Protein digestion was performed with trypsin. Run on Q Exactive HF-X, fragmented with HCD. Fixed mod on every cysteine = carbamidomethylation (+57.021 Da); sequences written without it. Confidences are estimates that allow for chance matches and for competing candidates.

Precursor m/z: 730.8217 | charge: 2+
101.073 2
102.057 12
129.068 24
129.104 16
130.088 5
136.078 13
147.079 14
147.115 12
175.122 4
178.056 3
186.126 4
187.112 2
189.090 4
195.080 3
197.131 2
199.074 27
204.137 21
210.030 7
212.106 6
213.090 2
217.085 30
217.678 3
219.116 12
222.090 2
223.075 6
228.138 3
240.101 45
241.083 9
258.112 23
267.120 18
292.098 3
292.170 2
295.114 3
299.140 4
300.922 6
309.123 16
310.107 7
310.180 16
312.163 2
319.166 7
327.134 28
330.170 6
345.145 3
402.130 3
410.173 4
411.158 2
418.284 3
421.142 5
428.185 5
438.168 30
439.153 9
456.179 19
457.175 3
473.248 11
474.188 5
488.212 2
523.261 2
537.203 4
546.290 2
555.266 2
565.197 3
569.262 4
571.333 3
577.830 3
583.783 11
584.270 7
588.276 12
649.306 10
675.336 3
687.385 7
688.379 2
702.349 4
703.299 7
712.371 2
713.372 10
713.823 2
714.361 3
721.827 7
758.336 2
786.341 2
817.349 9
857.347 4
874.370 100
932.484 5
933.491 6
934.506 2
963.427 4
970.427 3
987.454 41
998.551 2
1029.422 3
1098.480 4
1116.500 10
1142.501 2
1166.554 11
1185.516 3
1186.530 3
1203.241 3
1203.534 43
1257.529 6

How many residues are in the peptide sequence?
Residue count: 12.

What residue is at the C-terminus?
K, that is, lysine.

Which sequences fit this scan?
EQSEIGNDDYYK
Reliability: almost certain

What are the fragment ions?
147.115: y1, 310.180: y2, 473.248: y3, 588.276: y4, 703.299: y5, 817.349: y6, 874.370: y7, 987.454: y8, 1116.500: y9, 1203.534: y10, 258.112: b2, 345.145: b3, 474.188: b4, 758.336: b7, 129.104: y1-H2O, 130.088: y1-NH3, 292.170: y2-H2O, 857.347: y7-NH3, 970.427: y8-NH3, 1098.480: y9-H2O, 1185.516: y10-H2O, 240.101: b2-H2O, 241.083: b2-NH3, 327.134: b3-H2O, 456.179: b4-H2O, 569.262: b5-H2O, 102.057: a1, 189.090: int(SE-CO), 199.074: int(SE-H2O), 217.085: int(SE), 330.170: int(SEI), 402.130: int(GNDD), 101.073: immonium Q, 136.078: immonium Y

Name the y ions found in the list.
y1, y2, y3, y4, y5, y6, y7, y8, y9 and y10.